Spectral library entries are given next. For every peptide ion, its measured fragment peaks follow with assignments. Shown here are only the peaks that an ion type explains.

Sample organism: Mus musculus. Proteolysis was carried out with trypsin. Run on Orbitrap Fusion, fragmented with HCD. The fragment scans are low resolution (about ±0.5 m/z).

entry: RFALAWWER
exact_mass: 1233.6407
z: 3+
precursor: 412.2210
m_z: [159.1, 175.1, 304.2, 347.3, 375.2, 376.2, 488.3, 489.3, 490.2, 491.2, 559.3, 560.3, 676.3, 677.2, 745.4, 746.3, 747.3, 748.3]
ab: [100, 33, 27, 11, 36, 10, 54, 16, 74, 21, 58, 20, 37, 15, 7, 4, 13, 6]
ann: ["immonium W", "y(1)", "y(2) or b(2)", "a(3)", "b(3)", "b(3) M+1", "b(4)", "b(4) M+1", "y(3)", "y(3) M+1", "b(5)", "b(5) M+1", "y(4)", "y(4) M+1", "b(6)", "b(6) M+1", "y(5)", "y(5) M+1"]
Reliability: 99%

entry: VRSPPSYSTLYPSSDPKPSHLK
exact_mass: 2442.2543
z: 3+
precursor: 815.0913
m_z: [136.0, 147.2, 260.2, 315.1, 343.3, 394.4, 403.9, 488.4, 581.4, 582.3, 588.0, 596.8, 624.4, 626.4, 678.6, 787.4, 788.4, 806.5, 807.5, 820.4, 957.5, 958.6, 975.5, 976.5, 1088.6, 1089.5, 1192.6, 1193.6, 1251.6, 1355.7, 1637.8, 1638.8]
ab: [92, 16, 10, 14, 13, 22, 53, 14, 47, 20, 15, 85, 8, 11, 46, 12, 13, 78, 36, 12, 25, 16, 41, 28, 55, 44, 100, 84, 44, 15, 14, 16]
ann: ["immonium Y", "y(1)", "y(2)", "a(3)", "b(3)", "b(7)++", "y(7)++", "b(9)++", "y(5)", "y(5) M+1", "y(11)-H2O++", "y(11)++", "b(6)", "b(11)++", "y(12)++", "b(7)", "y(7)-H2O", "y(7)", "y(7) M+1", "y(15)-NH3++ or y(15)-H2O++", "b(9)-H2O", "b(9)-H2O M+1", "b(9)", "b(9) M+1", "b(10)", "b(10) M+1", "y(11)", "y(11) M+1", "b(11)", "y(12)", "b(15)", "b(15) M+1"]
Reliability: 99%

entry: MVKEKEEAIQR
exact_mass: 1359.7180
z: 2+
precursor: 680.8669
m_z: [158.2, 175.2, 203.1, 231.1, 303.3, 359.2, 360.3, 416.3, 487.3, 488.3, 489.3, 566.0, 615.5, 616.4, 672.1, 745.3, 873.4, 928.5, 1002.5, 1003.5, 1058.5, 1059.6, 1130.6, 1131.6, 1186.5, 1187.6, 1229.6, 1230.7]
ab: [2, 8, 20, 8, 4, 7, 1, 4, 10, 21, 5, 100, 19, 18, 21, 30, 30, 1, 37, 20, 3, 2, 18, 11, 3, 3, 2, 1]
ann: ["y(1)-NH3", "y(1)", "a(2)", "b(2)", "y(2)", "b(3)", "b(3) M+1", "y(3)", "y(4)", "b(4)", "b(4) M+1", "y(9)++", "y(10)++", "y(5) or b(5)", "precursor-H2O++", "y(6) or b(6)", "y(7)", "b(8)-NH3", "y(8)", "y(8) M+1", "b(9)", "b(9) M+1", "y(9)", "y(9) M+1", "b(10)", "b(10) M+1", "y(10)", "y(10) M+1"]
Reliability: 99%

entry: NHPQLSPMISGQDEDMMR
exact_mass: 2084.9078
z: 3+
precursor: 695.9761
m_z: [157.1, 175.1, 306.2, 339.2, 437.1, 552.1, 581.7, 658.4, 659.3, 660.5, 681.3, 703.2, 796.2, 877.5, 905.4, 947.7, 981.3, 982.4, 1018.6, 1068.4, 1069.4, 1162.7, 1181.6]
ab: [32, 40, 19, 23, 33, 27, 26, 67, 76, 39, 43, 31, 68, 25, 100, 26, 40, 30, 35, 84, 44, 21, 16]
ann: ["y(1)-H2O", "y(1)", "y(2)", "b(6)++", "y(3)", "y(4)", "b(11)++", "y(17)+++", "b(6)-H2O", "b(6)-H2O M+1", "y(5)", "b(13)++", "y(6)", "a(8)", "b(8)", "b(17)-H2O++", "y(8)", "y(8) M+1", "b(9)", "y(9)", "y(9) M+1", "b(11)", "y(10)"]
Reliability: 99%

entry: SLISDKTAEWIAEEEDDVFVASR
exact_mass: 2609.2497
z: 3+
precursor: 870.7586
m_z: [159.1, 173.1, 175.0, 201.1, 262.2, 314.2, 333.2, 432.3, 433.3, 566.5, 579.3, 580.3, 623.0, 658.6, 678.4, 679.3, 723.1, 745.4, 793.5, 794.5, 816.5, 908.5, 945.5, 946.5, 1016.5, 1037.5, 1038.5, 1131.6, 1132.6, 1166.5, 1167.5, 1244.6, 1245.6, 1295.5, 1296.5, 1315.6, 1316.6, 1366.6, 1367.6]
ab: [65, 48, 17, 76, 41, 21, 94, 55, 13, 45, 100, 27, 31, 20, 39, 13, 14, 14, 33, 20, 20, 82, 64, 34, 14, 87, 45, 92, 68, 76, 50, 49, 35, 48, 34, 23, 16, 65, 47]
ann: ["immonium W", "a(2)", "y(1)", "b(2)", "y(2)", "b(3)", "y(3)", "y(4)", "y(4) M+1", "b(10)++", "y(5)", "y(5) M+1", "b(11)++", "b(12)++", "y(6)", "y(6) M+1", "b(13)++", "b(7)", "y(7)", "y(7) M+1", "b(8)", "y(8)", "b(9)", "b(9) M+1", "b(18)++", "y(9)", "y(9) M+1", "b(10)", "b(10) M+1", "y(10)", "y(10) M+1", "b(11)", "b(11) M+1", "y(11)", "y(11) M+1", "b(12)", "b(12) M+1", "y(12)", "y(12) M+1"]
Reliability: 99%